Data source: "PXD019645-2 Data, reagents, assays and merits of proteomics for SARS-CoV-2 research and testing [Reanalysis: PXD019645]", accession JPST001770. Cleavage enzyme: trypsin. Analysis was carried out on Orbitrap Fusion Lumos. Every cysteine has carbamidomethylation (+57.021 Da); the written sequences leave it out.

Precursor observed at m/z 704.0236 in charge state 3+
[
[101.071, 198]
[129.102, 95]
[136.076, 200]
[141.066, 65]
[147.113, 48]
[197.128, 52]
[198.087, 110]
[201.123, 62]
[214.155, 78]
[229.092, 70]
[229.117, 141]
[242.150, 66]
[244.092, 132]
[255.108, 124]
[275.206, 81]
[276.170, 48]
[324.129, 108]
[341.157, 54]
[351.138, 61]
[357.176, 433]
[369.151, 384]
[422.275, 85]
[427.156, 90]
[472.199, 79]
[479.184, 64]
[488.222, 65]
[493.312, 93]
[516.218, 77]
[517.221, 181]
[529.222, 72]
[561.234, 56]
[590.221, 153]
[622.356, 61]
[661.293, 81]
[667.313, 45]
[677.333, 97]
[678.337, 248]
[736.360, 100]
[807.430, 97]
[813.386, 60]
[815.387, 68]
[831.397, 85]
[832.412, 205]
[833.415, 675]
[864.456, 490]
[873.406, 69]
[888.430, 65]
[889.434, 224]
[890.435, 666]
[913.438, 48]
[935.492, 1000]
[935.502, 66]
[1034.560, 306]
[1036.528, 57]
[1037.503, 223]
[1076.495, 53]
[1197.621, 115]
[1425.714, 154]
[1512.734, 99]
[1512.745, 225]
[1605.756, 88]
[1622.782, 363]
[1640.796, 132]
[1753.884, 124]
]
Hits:
  LDQIQSGGNYVAGGQEAFKK 99%
Mass error: -0.1 ppm; Explained intensity: 50%; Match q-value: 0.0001; Measured neutral mass: 2109.049 Da; Order not shown by the fragments: L1-D2, G7-N9, G14-Q15
Ions assigned:
y1+	147.113
y2+	275.206
y3+	422.275
y4+	493.312
y5+	622.356
y7+	807.430
y8+	864.456
y9+	935.492
y10+	1034.560
y11+	1197.621
y14+	1425.714
y15+	1512.745
y16+	1640.796
y17+	1753.884
b2+	229.117
b3+	357.176
b9+	913.438
b10+	1076.495
y1-H2O+	129.102
y16-H2O+	1622.782
a2+	201.123
internal-QI-CO	214.155
internal-GGN	229.092
internal-QI	242.150
internal-DQ	244.092
internal-FK	276.170
immonium Q	101.071
immonium Y	136.076